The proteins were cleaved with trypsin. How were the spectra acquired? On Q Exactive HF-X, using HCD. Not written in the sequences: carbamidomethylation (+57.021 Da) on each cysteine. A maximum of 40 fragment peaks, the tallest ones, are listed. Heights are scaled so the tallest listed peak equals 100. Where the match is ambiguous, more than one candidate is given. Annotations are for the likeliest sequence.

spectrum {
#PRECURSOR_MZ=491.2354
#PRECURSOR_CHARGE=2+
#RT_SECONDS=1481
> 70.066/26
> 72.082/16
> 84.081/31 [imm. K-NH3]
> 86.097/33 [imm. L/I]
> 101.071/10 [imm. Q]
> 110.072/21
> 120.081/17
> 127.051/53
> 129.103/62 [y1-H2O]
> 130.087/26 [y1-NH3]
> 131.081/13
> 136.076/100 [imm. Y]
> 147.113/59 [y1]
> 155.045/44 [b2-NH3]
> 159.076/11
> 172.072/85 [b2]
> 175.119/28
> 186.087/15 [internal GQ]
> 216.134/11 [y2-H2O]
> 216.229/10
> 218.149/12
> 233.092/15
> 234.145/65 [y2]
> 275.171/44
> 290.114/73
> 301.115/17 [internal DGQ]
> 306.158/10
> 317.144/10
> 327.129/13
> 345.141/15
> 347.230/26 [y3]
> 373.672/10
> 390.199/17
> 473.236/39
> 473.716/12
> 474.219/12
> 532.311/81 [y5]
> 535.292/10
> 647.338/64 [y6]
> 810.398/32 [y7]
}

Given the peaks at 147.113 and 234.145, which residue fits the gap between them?
The gap amounts to 87.032; the matching residue is serine (S) at residue mass 87.032.

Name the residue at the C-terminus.
K (lysine).

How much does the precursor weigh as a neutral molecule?
With 1.00728 as the proton mass, (m/z − 1.00728) × 2 = 980.456 Da.

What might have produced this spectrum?
GNYDGQLSK - 0.99

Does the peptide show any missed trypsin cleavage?
None present.